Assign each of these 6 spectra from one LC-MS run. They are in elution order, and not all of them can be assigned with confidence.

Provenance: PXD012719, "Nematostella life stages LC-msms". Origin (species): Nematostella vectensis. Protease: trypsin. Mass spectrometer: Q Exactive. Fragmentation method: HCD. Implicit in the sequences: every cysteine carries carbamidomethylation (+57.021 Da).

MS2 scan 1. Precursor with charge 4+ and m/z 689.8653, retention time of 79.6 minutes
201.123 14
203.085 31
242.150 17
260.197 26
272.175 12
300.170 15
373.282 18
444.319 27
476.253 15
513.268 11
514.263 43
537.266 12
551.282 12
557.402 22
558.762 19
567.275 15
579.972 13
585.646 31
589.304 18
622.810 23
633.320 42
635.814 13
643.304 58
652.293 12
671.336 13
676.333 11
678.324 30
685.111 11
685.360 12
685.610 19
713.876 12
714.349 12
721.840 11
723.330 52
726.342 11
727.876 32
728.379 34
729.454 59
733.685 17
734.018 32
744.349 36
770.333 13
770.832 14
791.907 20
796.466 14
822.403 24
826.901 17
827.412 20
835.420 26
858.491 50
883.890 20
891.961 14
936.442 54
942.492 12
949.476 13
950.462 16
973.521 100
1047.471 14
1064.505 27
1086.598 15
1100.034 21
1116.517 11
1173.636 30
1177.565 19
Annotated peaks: {"260.197": "y2+ +LK", "373.282": "y3+ +L", "444.319": "y4+ +A", "557.402": "y5+ +I", "729.454": "y7+ +GD", "858.491": "y8+ +E", "973.521": "y9+ +D", "1086.598": "y10+ +L", "1173.636": "y11+ +S", "942.492": "y17++", "514.263": "b4+", "643.304": "b5+ +E", "744.349": "b6+ +T", "1116.517": "b9+ +KED", "558.762": "b9++", "622.810": "b10++ +K", "671.336": "b11++ +P", "727.876": "b12++ +I", "791.907": "b13++ +Q", "835.420": "b14++ +S", "891.961": "b15++ +L", "949.476": "b16++ +D", "633.320": "b16+++", "676.333": "b17+++ +E", "1100.034": "b19++ +GD", "733.685": "b19+++", "726.342": "b6-H2O+", "826.901": "b14-NH3++", "685.111": "prec-H2O++++", "685.360": "prec-NH3++++", "201.123": "int(SL)", "242.150": "int(IQ)", "685.610": "prec-NH3++++ M+1", "728.379": "b12++ M+1", "734.018": "b19+++ M+1"}
Sequences that fit:
#1 IREDETKEDKPIQSLDEGDIALLK isolated at M+1, probability 99%
Taxon: Nematostella vectensis | Neutral mass: 2755.432 Da (M+1 peak)

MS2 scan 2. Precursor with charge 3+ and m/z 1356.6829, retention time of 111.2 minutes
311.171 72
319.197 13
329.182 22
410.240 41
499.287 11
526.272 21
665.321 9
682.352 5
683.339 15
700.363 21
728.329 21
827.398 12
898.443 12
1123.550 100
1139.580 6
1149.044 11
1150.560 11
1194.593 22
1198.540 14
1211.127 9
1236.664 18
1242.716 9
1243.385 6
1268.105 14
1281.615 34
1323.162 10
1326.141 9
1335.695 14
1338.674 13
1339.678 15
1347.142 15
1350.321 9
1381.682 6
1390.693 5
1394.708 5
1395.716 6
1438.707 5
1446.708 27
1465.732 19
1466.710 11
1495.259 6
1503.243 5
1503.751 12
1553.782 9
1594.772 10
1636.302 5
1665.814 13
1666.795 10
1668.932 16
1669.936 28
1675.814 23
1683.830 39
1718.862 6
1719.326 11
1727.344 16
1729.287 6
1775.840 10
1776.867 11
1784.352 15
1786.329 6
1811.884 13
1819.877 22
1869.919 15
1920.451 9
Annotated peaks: {"526.272": "y4+", "728.329": "y6+ +SD", "827.398": "y7+ +V", "898.443": "y8+ +A", "1123.550": "y10+ +PQ", "1194.593": "y11+ +A", "1281.615": "y12+ +S", "1394.708": "y13+ +L", "1465.732": "y14+ +A", "1594.772": "y15+ +E", "1665.814": "y16+ +A", "1446.708": "y27++", "1503.243": "y28++ +I", "1553.782": "y29++ +T", "1683.830": "y31++ +PY", "1727.344": "y32++ +S", "1784.352": "y33++ +N", "1819.877": "y34++ +A", "329.182": "b3+ +NLT", "499.287": "b5+ +VA", "700.363": "b7+ +NS", "1776.867": "y17-NH3+", "1775.840": "y33-NH3++", "311.171": "b3-H2O+", "410.240": "b4-H2O+", "682.352": "b7-H2O+", "683.339": "b7-NH3+", "1350.321": "prec-NH3+++", "1395.716": "y13+ M+1", "1503.751": "y28++ M+1"}
Sequences that fit:
#1 NLTVANSPYTINQDDANTIINKAEALSAPQAVSDDVHR isolated at M+2, probability 99%
Taxon: Nematostella vectensis | Neutral mass: 4067.027 Da (M+2 peak)

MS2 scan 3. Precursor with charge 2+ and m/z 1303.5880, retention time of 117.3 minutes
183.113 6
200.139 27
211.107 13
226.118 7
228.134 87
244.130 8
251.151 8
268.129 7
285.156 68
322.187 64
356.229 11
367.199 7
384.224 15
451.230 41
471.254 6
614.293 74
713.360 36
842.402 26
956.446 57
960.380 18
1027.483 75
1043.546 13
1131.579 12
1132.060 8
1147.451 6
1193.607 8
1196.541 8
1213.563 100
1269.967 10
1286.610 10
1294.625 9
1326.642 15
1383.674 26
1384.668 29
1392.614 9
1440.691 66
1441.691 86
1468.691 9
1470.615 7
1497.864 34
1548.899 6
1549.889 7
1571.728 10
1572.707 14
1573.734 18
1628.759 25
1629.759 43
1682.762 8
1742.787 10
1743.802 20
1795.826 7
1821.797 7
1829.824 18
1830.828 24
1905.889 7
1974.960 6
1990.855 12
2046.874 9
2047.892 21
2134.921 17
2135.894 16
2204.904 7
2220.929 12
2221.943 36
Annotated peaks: {"322.187": "y2+ +FR", "451.230": "y3+ +E", "614.293": "y4+ +Y", "713.360": "y5+ +V", "842.402": "y6+ +E", "956.446": "y7+ +N", "1027.483": "y8+ +A", "1213.563": "y9+ +W", "1326.642": "y10+ +I", "1383.674": "y11+ +G", "1440.691": "y12+ +G", "1571.728": "y13+ +M", "1628.759": "y14+ +G", "1743.802": "y15+ +N[Deamidated]", "1830.828": "y16+ +S", "1990.855": "y17+ +C", "2047.892": "y18+ +G", "2134.921": "y19+ +S", "2221.943": "y20+ +S", "228.134": "b2+ +NL", "285.156": "b3+ +G", "384.224": "b4+ +V", "471.254": "b5+ +S", "1196.541": "y9-NH3+", "2204.904": "y20-NH3+", "211.107": "b2-NH3+", "268.129": "b3-NH3+", "367.199": "b4-NH3+", "960.380": "b10-NH3+", "1147.451": "b12-H2O+", "200.139": "a2+", "356.229": "a4+", "226.118": "int(GVS-H2O)", "244.130": "int(GVS)", "1384.668": "y11+ M+1", "1441.691": "y12+ M+1", "1629.759": "y14+ M+1"}
Sequences that fit:
#1 NLGVSSGCSN[Deamidated]GMGGIWANEVYEFR isolated at M+1, probability 60%
#2 NLGVSSGCSNGMGGIWANEVYEFR isolated at M+2, probability 30%
Taxon: Nematostella vectensis | Neutral mass: 2605.161 Da (M+1 peak)

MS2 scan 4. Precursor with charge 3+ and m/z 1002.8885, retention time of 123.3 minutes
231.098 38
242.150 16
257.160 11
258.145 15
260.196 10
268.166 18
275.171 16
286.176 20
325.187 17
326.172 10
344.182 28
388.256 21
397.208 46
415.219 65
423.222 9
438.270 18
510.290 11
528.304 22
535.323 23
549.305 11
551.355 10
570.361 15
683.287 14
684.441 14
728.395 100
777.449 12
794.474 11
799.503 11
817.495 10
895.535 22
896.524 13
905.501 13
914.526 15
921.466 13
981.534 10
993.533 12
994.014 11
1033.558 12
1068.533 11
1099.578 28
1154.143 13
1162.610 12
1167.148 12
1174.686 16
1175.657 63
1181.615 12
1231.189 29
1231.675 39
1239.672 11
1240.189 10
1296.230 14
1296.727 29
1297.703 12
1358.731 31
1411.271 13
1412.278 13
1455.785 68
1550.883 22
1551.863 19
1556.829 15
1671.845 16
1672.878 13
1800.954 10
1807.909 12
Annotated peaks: {"275.171": "y2+ +QK", "388.256": "y3+ +I", "535.323": "y4+ +F", "268.166": "y4++", "777.449": "y6+ +EL", "905.501": "y7+ +Q", "1033.558": "y8+ +Q", "1162.610": "y9+ +E", "1358.731": "y11+ +PV", "1455.785": "y12+ +P", "728.395": "y12++", "1556.829": "y13+ +T", "1671.845": "y14+ +D", "1175.657": "y20++", "1239.672": "y21++ +Q", "1296.230": "y22++ +I", "1411.271": "y24++ +TE", "286.176": "b3+ +AIT", "415.219": "b4+ +E", "528.304": "b5+ +I", "1550.883": "b14+", "257.160": "y2-H2O+", "258.145": "y2-NH3+", "1167.148": "y20-NH3++", "397.208": "b4-H2O+", "510.290": "b5-H2O+", "231.098": "int(TE)", "242.150": "int(IQ)", "325.187": "int(PLN)", "326.172": "int(PVE)", "344.182": "int(ITE)", "423.222": "int(PPVE)", "438.270": "int(PLNL)", "551.355": "int(PLNLL)", "1296.727": "y22++ M+1"}
Sequences that fit:
#1 AITEIQPLNLLKDTPPVEQQELFIQK isolated at M+1, probability 98%
Taxon: Nematostella vectensis | Neutral mass: 3005.644 Da (M+1 peak)

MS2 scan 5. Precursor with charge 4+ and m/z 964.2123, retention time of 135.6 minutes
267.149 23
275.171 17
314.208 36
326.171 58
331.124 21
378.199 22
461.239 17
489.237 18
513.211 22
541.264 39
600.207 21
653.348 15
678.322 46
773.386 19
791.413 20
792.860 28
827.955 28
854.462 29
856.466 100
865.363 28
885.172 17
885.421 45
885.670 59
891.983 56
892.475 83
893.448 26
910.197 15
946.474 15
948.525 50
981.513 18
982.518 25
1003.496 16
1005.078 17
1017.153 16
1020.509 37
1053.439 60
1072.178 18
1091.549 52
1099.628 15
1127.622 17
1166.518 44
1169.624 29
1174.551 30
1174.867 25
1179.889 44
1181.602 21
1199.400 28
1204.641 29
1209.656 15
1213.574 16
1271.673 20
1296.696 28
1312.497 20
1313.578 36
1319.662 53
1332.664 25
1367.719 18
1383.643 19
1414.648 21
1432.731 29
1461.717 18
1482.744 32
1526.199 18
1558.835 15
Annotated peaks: {"378.199": "y4+", "541.264": "y5+ +Y", "678.322": "y6+ +H", "791.413": "y7+ +L", "1020.509": "y9+ +QT", "1091.549": "y10+ +A", "1204.641": "y11+ +L", "1319.662": "y12+ +D", "1432.731": "y13+ +L", "1383.643": "y24++", "885.421": "y31++++", "314.208": "b3+ +TLV", "773.386": "y7-H2O+", "1003.496": "y9-NH3+", "1169.624": "b11-H2O+", "326.171": "int(PDL)", "489.237": "int(PDLY)", "885.670": "y31++++ M+1"}
Sequences that fit:
#1 TLVPDLYGNLTN[Deamidated]EDKACVDNWLDLAQTLHYGSSK isolated at M+2, probability 45%
#2 TLVPDLYGNLTNEDKACVDN[Deamidated]WLDLAQTLHYGSSK isolated at M+2, probability 40%
Taxon: Nematostella vectensis | Neutral mass: 3852.820 Da (M+2 peak)

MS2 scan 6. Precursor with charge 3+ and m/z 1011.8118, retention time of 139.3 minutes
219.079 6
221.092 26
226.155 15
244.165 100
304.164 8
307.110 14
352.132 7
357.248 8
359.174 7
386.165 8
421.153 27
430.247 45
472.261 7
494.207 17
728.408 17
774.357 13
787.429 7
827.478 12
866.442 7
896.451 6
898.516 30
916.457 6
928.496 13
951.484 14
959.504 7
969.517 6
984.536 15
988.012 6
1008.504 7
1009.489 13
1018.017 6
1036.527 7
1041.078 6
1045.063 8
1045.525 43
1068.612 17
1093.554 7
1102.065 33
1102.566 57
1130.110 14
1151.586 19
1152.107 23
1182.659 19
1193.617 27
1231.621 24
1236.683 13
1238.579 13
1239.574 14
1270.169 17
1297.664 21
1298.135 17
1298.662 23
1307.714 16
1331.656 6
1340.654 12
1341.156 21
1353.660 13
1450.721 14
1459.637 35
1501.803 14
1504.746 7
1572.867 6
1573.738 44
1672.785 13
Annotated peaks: {"244.165": "y2+ +PK", "430.247": "y3+ +W", "728.408": "y6+ +NAL", "827.478": "y7+ +V", "898.516": "y8+ +A", "1068.612": "y10+ +GI", "1298.662": "y12+ +DD", "787.429": "y14++ +FK", "916.457": "y16++ +EE", "1102.566": "y20++", "1152.107": "y21++ +V", "1341.156": "y24++ +SMC", "221.092": "b2+ +YG", "352.132": "b3+ +M", "226.155": "y2-H2O+", "1008.504": "y18-H2O++", "1093.554": "y20-H2O++", "421.153": "b4-H2O+"}
Sequences that fit:
#1 YGMSMCVLGMAEEFKDDGIAVNALWPK isolated at M+1, probability 99%
Taxon: Nematostella vectensis | Neutral mass: 3032.414 Da (M+1 peak)